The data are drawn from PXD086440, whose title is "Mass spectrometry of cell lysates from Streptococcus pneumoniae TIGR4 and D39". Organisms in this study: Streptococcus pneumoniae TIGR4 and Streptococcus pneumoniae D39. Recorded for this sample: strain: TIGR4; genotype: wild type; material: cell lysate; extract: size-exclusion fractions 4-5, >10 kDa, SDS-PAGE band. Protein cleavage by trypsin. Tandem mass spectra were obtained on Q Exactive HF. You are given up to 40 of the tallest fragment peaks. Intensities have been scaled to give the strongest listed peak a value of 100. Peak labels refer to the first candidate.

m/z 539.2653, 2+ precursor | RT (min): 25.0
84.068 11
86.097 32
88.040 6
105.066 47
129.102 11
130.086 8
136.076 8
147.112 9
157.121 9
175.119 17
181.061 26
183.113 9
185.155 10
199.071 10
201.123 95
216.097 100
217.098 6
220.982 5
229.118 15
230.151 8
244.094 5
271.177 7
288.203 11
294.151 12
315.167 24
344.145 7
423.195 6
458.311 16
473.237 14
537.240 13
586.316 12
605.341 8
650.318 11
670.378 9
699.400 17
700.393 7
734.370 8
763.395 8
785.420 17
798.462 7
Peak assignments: 175.12 y1 +R, 288.20 y2 +I, 458.31 y4 +GI, 605.34 y5 +M(+15.99), 229.12 b2 +DL, 344.15 b3 +D, 271.18 y2-NH3, 473.24 y8-NH3++, 88.04 a1, 201.12 a2, 86.10 L/I immonium
Top hit: DLDEM(+15.99)GIIR (confidence 0.99)
Formula: C44H76N12O17S; Calculated monoisotopic mass: 1076.5172 Da; Precursor error: -1.1 ppm; Matched intensity: 34%